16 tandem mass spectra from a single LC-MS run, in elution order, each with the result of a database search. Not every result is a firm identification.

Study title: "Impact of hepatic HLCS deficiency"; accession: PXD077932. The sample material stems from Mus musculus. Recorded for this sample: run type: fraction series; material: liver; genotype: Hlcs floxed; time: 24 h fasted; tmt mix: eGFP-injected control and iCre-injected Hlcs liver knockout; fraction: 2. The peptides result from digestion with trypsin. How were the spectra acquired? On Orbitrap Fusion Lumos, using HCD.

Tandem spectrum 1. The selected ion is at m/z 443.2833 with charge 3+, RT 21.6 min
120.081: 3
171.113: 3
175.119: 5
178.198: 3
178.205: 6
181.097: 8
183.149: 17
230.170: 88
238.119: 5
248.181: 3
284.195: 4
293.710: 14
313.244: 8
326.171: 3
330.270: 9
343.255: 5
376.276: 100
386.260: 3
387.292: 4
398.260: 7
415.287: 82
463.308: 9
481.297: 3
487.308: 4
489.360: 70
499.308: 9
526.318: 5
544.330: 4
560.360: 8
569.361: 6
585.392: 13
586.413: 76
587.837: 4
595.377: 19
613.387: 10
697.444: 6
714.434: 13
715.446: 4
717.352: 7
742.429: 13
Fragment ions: 376.276 [y1], 489.360 [y2], 586.413 [y3], 293.710 [y3++], 415.287 [b2], 613.387 [b4], 742.429 [b5], 697.444 [y4-H2O], 398.260 [b2-NH3], 595.377 [b4-H2O], 330.270 [a1], 387.292 [a2], 585.392 [a4], 714.434 [a5], 230.170 [intact tag]
Peptide: K(+229.16)GPTEPLK(+229.16) [fair]; or (+229.16)-KGPTEPLK(+229.16) [speculative]
The doubt is over which residue is modified.

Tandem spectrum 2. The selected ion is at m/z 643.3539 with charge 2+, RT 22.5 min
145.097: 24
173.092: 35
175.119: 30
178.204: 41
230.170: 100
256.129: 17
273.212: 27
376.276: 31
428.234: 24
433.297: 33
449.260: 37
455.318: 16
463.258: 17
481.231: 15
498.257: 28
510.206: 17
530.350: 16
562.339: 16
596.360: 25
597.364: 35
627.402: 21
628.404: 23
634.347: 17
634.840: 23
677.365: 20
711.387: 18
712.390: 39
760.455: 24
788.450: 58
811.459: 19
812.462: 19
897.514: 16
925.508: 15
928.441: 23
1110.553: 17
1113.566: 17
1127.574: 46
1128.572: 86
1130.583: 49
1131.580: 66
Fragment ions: 175.119 [y1], 498.257 [y3], 928.441 [y7], 455.318 [b2], 788.450 [b5], 925.508 [b6], 463.258 [b6++], 481.231 [y3-NH3], 760.455 [a5], 897.514 [a6], 634.347 [prec-H2O++], 634.840 [prec-NH3++], 510.206 [GEHW internal], 230.170 [intact tag]
Peptide: K(+229.16)PFGEHWR [tentative]

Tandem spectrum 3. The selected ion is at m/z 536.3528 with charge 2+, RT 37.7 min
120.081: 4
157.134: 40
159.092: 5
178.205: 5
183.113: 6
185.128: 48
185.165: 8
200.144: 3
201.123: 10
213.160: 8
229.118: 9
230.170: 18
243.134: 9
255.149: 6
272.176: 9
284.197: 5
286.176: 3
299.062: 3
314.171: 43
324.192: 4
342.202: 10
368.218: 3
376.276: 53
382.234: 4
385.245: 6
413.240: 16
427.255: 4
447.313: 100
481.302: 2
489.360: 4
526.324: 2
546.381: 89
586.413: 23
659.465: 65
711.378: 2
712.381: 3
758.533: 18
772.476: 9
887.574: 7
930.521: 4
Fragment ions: 376.276 [y1], 447.313 [y2], 546.381 [y3], 659.465 [y4], 758.533 [y5], 887.574 [y6], 185.128 [b2], 314.171 [b3], 413.240 [b4], 526.324 [b5], 157.134 [a2], 286.176 [a3], 385.245 [a4], 185.165 [VL-CO internal], 201.123 [EV-CO internal], 213.160 [VL internal], 229.118 [EV internal], 243.134 [LE internal], 284.197 [LVA internal], 324.192 [LEV-H2O internal], 342.202 [LEV internal], 230.170 [intact tag]
Peptide: ALEVLVAK(+229.16) [firm]
Mods: a TMT 6/10/11-plex tag on K8
Theoretical neutral mass: 1070.6902 Da
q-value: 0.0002

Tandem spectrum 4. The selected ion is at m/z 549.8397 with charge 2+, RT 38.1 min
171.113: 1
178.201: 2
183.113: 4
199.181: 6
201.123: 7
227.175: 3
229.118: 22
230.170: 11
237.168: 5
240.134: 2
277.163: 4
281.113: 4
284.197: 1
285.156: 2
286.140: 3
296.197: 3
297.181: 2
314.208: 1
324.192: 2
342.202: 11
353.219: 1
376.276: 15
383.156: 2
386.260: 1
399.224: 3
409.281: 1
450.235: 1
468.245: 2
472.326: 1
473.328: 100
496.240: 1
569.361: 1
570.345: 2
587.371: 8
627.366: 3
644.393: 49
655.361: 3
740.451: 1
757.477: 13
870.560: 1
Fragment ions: 376.276 [y1], 473.328 [y2], 587.371 [y3], 644.393 [y4], 757.477 [y5], 870.560 [y6], 229.118 [b2], 342.202 [b3], 569.361 [y3-H2O], 570.345 [y3-NH3], 627.366 [y4-NH3], 740.451 [y5-NH3], 324.192 [b3-H2O], 201.123 [a2], 314.208 [a3], 171.113 [LG internal], 199.181 [LL-CO internal], 227.175 [LL internal], 284.197 [LLG internal], 285.156 [LGN internal], 399.224 [DLLG internal], 230.170 [intact tag]
Peptide: LDLLGNPK(+229.16) [firm]
Mods: a TMT 6/10/11-plex tag on K8
Theoretical neutral mass: 1097.6647 Da
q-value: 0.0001

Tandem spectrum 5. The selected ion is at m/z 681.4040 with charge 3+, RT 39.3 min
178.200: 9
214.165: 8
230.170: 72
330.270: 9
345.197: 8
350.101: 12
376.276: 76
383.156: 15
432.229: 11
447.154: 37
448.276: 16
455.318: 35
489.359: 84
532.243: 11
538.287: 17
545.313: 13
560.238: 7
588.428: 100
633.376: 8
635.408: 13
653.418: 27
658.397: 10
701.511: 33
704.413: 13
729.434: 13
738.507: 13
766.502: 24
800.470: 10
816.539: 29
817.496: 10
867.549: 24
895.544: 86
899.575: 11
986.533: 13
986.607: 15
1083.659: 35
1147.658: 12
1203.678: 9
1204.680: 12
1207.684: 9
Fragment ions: 376.276 [y1], 489.359 [y2], 588.428 [y3], 701.511 [y4], 816.539 [y5], 1147.658 [y8], 455.318 [b2], 653.418 [b4], 766.502 [b5], 895.544 [b6], 448.276 [b6++], 899.575 [y6-CH4SO], 986.607 [y7-CH4SO], 1083.659 [y8-CH4SO], 635.408 [b4-H2O], 330.270 [a1], 738.507 [a5], 867.549 [a6], 350.101 [SM(+15.99)D internal], 447.154 [PSM(+15.99)D internal], 538.287 [PPTLE internal], 560.238 [PSM(+15.99)DI internal], 230.170 [intact tag]
Peptide: K(+229.16)PPTLEPSM(+15.99)DIVLK(+229.16) [good]
Mods: a TMT 6/10/11-plex tag on K1, oxidation on M9 and a TMT 6/10/11-plex tag on K14
Theoretical neutral mass: 2041.1899 Da
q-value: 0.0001

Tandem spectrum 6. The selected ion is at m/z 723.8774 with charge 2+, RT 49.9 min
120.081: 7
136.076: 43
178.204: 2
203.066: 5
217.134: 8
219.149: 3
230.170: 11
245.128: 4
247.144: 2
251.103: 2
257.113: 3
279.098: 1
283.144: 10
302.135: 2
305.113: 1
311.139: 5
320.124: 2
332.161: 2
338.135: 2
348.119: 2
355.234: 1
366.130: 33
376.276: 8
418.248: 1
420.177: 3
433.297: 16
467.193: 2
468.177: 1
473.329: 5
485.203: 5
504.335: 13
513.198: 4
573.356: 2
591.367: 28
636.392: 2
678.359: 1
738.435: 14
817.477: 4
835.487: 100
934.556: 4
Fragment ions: 376.276 [y1], 433.297 [y2], 504.335 [y3], 591.367 [y4], 738.435 [y5], 835.487 [y6], 418.248 [y6++], 934.556 [y7], 203.066 [b2], 366.130 [b3], 513.198 [b4], 573.356 [y4-H2O], 817.477 [y6-H2O], 348.119 [b3-H2O], 338.135 [a3], 485.203 [a4], 217.134 [PF-CO internal], 219.149 [FV-CO internal], 245.128 [PF internal], 247.144 [FV internal], 251.103 [DY-CO internal], 279.098 [DY internal], 283.144 [YF-CO internal], 311.139 [YF internal], 332.161 [PFS internal], 120.081 [immonium F], 136.076 [immonium Y], 230.170 [intact tag]
Peptide: SDYFVPFSAGK(+229.16) [firm]
Mods: a TMT 6/10/11-plex tag on K11
Theoretical neutral mass: 1445.7394 Da
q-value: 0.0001

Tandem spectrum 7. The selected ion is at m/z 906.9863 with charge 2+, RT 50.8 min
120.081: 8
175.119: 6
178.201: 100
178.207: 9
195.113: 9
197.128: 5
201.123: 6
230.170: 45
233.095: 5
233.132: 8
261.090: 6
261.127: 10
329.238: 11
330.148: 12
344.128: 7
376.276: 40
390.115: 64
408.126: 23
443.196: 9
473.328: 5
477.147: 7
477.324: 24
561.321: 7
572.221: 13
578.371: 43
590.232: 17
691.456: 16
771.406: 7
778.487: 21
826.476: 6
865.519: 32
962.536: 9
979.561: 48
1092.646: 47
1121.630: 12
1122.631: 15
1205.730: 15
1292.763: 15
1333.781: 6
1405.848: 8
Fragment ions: 376.276 [y1], 477.324 [y2], 578.371 [y3], 691.456 [y4], 778.487 [y5], 865.519 [y6], 979.561 [y7], 1092.646 [y8], 1205.730 [y9], 1292.763 [y10], 1405.848 [y11], 261.090 [b2], 408.126 [b3], 962.536 [y7-NH3], 344.128 [b3-CH4SO], 390.115 [b3-H2O], 590.232 [b5-H2O], 233.095 [a2], 201.123 [LS internal], 233.132 [M(+15.99)L-CO internal], 261.127 [M(+15.99)L internal], 230.170 [intact tag]
Peptide: EMM(+15.99)LSIINSSITTK(+229.16) [firm]
Mods: oxidation on M3 and a TMT 6/10/11-plex tag on K14
Theoretical neutral mass: 1811.9576 Da
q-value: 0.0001

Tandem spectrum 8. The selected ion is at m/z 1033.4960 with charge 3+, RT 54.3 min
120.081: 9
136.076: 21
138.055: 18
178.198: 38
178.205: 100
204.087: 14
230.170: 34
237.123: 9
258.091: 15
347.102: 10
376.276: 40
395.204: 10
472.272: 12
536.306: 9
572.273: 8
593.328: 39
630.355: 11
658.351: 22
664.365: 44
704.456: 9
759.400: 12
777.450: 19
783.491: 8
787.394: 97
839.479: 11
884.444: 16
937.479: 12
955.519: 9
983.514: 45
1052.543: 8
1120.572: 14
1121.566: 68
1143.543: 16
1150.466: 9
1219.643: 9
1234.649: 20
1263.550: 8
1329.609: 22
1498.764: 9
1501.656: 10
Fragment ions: 376.276 [y1], 536.306 [y2], 593.328 [y3], 664.365 [y4], 777.450 [y5], 937.479 [y6], 1121.566 [y8], 1234.649 [y9], 1498.764 [y11], 472.272 [b2], 658.351 [b3], 787.394 [b4], 884.444 [b5], 983.514 [b6], 1143.543 [b7], 1329.609 [b9], 1501.656 [b11], 630.355 [a3], 759.400 [a4], 955.519 [a6], 258.091 [PC(+57.02) internal], 347.102 [C(+57.02)GE internal], 136.076 [immonium Y], 230.170 [intact tag]
Peptide: (+229.16)-NQWEPVC(+57.02)GEN(+0.98)GVTYISPC(+57.02)LAGC(+57.02)K(+229.16) [good]
Mods: a TMT 6/10/11-plex tag on the N-terminus, carbamidomethylation on C7, deamidation on N10, carbamidomethylation on C18, carbamidomethylation on C22 and a TMT 6/10/11-plex tag on K23
Theoretical neutral mass: 3097.4713 Da

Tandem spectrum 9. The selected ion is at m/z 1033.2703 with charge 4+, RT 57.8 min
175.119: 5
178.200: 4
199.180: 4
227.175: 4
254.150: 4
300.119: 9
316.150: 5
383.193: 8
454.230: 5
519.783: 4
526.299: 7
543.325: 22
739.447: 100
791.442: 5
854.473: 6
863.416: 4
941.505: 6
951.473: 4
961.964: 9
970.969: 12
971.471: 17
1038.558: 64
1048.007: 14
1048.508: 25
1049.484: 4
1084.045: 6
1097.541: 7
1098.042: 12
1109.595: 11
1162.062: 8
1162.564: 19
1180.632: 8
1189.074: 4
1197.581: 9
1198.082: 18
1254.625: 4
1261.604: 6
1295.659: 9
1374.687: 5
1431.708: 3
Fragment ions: 175.119 [y1], 543.325 [y5], 739.447 [y7], 854.473 [y8], 941.505 [y9], 1038.558 [y10], 519.783 [y10++], 1109.595 [y11], 1180.632 [y12], 1295.659 [y13], 227.175 [b2], 791.442 [b7], 951.473 [b8], 1261.604 [b10], 1374.687 [b11], 1431.708 [b12], 970.969 [b17++], 1048.007 [b19++], 1097.541 [b20++], 1162.062 [b21++], 1197.581 [b22++], 526.299 [y5-NH3], 961.964 [b17-H2O++], 1189.074 [b22-NH3++], 199.180 [a2], 254.150 [PGV internal], 300.119 [PSD internal], 316.150 [SLD internal], 383.193 [SPTP internal], 454.230 [PGVEA internal], 971.471 [b17++ iso1], 1048.508 [b19++ iso1], 1098.042 [b20++ iso1], 1162.564 [b21++ iso1], 1198.082 [b22++ iso1]
Peptide: LLAENIHC(+57.02)FYLGHSSPTPGVEALGASLDAAPSDPVPASLR [firm]
Mods: carbamidomethylation on C8
Theoretical neutral mass: 4129.0579 Da
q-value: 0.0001

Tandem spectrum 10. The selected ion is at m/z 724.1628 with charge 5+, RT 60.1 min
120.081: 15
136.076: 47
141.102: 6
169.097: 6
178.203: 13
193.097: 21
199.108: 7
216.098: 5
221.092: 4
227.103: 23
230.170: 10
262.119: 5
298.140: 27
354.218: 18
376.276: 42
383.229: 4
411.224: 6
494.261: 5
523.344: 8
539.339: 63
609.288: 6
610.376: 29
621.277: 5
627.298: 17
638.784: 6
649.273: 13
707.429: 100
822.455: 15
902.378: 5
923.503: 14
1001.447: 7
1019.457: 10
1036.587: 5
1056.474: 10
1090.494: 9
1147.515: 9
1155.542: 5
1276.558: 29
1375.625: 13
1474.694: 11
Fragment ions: 376.276 [y1], 539.339 [y2], 610.376 [y3], 707.429 [y4], 354.218 [y4++], 822.455 [y5], 923.503 [y6], 1036.587 [y7], 221.092 [b2], 649.273 [b6], 1019.457 [b10], 1090.494 [b11], 1147.515 [b12], 1276.558 [b13], 638.784 [b13++], 1375.625 [b14], 1474.694 [b15], 902.378 [b9-H2O], 1001.447 [b10-H2O], 193.097 [a2], 621.277 [a6], 141.102 [PA-CO internal], 169.097 [PA internal], 199.108 [PE-CO internal], 216.098 [NT internal], 227.103 [PE internal], 262.119 [FN internal], 298.140 [PEA internal], 411.224 [PEAL internal], 627.298 [PEALTD internal], 120.081 [immonium F], 136.076 [immonium Y], 230.170 [intact tag]
Peptide: GYSFGHPSSVAGEVVFNTGLGGYPEALTDPAYK(+229.16) [good]
Mods: a TMT 6/10/11-plex tag on K33
Theoretical neutral mass: 3615.7725 Da
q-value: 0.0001

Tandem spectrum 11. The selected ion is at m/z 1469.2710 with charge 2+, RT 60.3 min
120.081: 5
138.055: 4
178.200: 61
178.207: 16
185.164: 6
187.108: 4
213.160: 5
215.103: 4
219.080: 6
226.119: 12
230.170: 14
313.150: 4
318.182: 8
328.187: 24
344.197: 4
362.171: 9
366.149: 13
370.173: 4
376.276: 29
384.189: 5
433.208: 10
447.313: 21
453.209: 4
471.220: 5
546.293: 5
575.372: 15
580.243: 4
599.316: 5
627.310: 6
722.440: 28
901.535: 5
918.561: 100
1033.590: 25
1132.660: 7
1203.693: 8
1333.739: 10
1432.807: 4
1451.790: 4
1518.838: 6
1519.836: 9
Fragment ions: 376.276 [y1], 447.313 [y2], 575.372 [y3], 722.440 [y4], 918.561 [y6], 1033.590 [y7], 1132.660 [y8], 1203.693 [y9], 1518.838 [y12], 901.535 [y6-NH3], 187.108 [VS internal], 215.103 [VD internal], 226.119 [PQ internal], 313.150 [PQS internal], 318.182 [VFA internal], 344.197 [PVF internal], 370.173 [PQSG internal], 471.220 [PQSGT internal], 120.081 [immonium F], 230.170 [intact tag], 1519.836 [y12 iso1]
Peptide: (+229.16)-DVFAMPQSGTGVSVEAVDPVFQAK(+229.16) [good]
Mods: a TMT 6/10/11-plex tag on the N-terminus and a TMT 6/10/11-plex tag on K24
Theoretical neutral mass: 2936.5359 Da
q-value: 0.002

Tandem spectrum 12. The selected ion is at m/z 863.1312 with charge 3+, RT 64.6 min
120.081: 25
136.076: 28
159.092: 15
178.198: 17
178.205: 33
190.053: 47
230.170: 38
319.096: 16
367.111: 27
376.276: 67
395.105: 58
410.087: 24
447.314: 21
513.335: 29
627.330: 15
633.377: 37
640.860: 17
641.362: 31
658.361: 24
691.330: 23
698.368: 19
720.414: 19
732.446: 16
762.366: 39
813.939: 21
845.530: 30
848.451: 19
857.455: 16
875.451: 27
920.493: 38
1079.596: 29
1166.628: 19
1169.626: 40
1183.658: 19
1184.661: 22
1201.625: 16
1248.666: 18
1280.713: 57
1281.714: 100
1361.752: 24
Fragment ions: 720.414 [b4], 920.493 [b6], 1248.666 [b9], 1361.752 [b10], 813.939 [b12++], 857.455 [b13++], 848.451 [b13-H2O++], 136.076 [immonium Y], 230.170 [intact tag]
Peptide: (+229.16)-VLYDAEISQIHQSVTDTNVIL [fair]

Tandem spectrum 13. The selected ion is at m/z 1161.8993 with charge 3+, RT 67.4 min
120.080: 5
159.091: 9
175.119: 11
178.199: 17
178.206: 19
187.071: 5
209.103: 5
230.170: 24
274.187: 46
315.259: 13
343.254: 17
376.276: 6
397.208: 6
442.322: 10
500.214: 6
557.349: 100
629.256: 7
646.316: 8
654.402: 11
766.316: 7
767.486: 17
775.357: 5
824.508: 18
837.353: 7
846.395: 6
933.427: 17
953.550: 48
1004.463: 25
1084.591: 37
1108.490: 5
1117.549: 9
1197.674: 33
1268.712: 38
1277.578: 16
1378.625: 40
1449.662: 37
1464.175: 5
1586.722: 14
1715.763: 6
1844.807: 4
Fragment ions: 175.119 [y1], 274.187 [y2], 646.316 [y5], 775.357 [y6], 846.395 [y7], 933.427 [y8], 1004.463 [y9], 1117.549 [y10], 1277.578 [y11], 1378.625 [y12], 1449.662 [y13], 1586.722 [y14], 1715.763 [y15], 1844.807 [y16], 343.254 [b1], 442.322 [b2], 557.349 [b3], 654.402 [b4], 767.486 [b5], 824.508 [b6], 953.550 [b7], 1084.591 [b8], 1197.674 [b9], 1268.712 [b10], 315.259 [a1], 187.071 [GE internal], 209.103 [HA internal], 397.208 [PLGE internal], 500.214 [PSWE internal], 629.256 [PSWEE internal], 766.316 [PSWEEH internal], 159.091 [immonium W], 230.170 [intact tag]
Peptide: (+229.16)-LVDPLGEMLAPSWEEHATC(+57.02)LASAEEQDVR at M+1 [firm]
Mods: a TMT 6/10/11-plex tag on the N-terminus and carbamidomethylation on C19
Theoretical neutral mass: 3481.6697 Da
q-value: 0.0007

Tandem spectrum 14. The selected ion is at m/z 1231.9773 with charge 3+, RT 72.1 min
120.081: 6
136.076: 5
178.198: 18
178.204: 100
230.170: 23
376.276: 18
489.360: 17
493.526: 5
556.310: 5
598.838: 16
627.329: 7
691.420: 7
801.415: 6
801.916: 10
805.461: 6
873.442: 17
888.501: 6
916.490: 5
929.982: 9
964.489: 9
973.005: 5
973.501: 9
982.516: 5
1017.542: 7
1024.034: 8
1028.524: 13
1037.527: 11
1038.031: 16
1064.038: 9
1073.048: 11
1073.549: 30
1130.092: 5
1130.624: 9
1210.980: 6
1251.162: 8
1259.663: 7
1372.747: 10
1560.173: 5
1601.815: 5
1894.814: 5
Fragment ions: 376.276 [y1], 489.360 [y2], 691.420 [y4], 805.461 [y5], 627.329 [b4], 598.838 [b7++], 1601.815 [b10], 801.415 [b10++], 873.442 [b12++], 929.982 [b13++], 973.501 [b14++], 1037.527 [b15++], 1073.048 [b16++], 888.501 [y6-CH4SO], 1017.542 [y7-CH4SO], 1130.624 [y8-CH4SO], 1259.663 [y9-CH4SO], 1372.747 [y10-CH4SO], 964.489 [b14-H2O++], 1028.524 [b15-H2O++], 1064.038 [b16-H2O++], 120.081 [immonium F], 230.170 [intact tag], 801.916 [b10++ iso1], 1038.031 [b15++ iso1]
Peptide: (+229.16)-PNGEK(+229.16)PDEFESGISQALLELEM(+15.99)NSDLK(+229.16) [good]
Mods: a TMT 6/10/11-plex tag on the N-terminus, a TMT 6/10/11-plex tag on K5, oxidation on M22 and a TMT 6/10/11-plex tag on K27
Theoretical neutral mass: 3692.9064 Da
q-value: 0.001

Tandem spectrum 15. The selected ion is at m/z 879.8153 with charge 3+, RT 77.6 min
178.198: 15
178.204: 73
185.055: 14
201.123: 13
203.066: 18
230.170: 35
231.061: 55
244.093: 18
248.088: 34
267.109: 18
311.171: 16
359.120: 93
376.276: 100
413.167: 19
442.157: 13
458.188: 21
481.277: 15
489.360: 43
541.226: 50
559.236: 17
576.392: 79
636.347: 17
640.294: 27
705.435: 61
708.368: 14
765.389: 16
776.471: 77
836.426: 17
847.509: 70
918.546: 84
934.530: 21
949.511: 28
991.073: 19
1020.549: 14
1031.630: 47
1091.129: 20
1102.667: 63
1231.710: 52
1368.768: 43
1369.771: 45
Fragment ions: 376.276 [y1], 489.360 [y2], 576.392 [y3], 705.435 [y4], 776.471 [y5], 847.509 [y6], 918.546 [y7], 1031.630 [y8], 1102.667 [y9], 1231.710 [y10], 1368.768 [y11], 231.061 [b2], 359.120 [b3], 458.188 [b4], 559.236 [b5], 541.226 [b5-H2O], 640.294 [b6-H2O], 203.066 [a2], 201.123 [VT internal], 244.093 [DQ internal], 267.109 [HE internal], 230.170 [intact tag], 1369.771 [y11 iso1]
Peptide: DDQVTVIGAGVTLHEALAAAESLK(+229.16) [firm]
Mods: a TMT 6/10/11-plex tag on K24
Theoretical neutral mass: 2636.4224 Da
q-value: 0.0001

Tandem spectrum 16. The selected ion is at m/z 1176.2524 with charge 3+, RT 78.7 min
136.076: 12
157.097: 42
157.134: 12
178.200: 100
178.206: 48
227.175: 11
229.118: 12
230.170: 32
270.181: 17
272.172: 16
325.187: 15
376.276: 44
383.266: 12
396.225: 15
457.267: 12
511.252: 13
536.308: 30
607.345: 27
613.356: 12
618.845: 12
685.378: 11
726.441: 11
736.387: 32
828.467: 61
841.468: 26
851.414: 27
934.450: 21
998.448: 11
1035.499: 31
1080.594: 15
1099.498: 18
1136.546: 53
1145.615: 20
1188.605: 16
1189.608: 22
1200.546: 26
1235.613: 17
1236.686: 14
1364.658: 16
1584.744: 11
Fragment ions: 376.276 [y1], 828.467 [y5], 1145.615 [y8-CH4SO], 157.134 [a2], 136.076 [immonium Y], 230.170 [intact tag]
Peptide: AIIDMYTEGVADLEIMILYYPHM(+15.99)PPEEK(+229.16) [speculative]; or AIIDM(+15.99)YTEGVADLEIMILYYPHMPPEEK(+229.16) [speculative]; or AIIDMYTEGVADLEIM(+15.99)ILYYPHMPPEEK(+229.16) [speculative]
The doubt is over which residue is modified.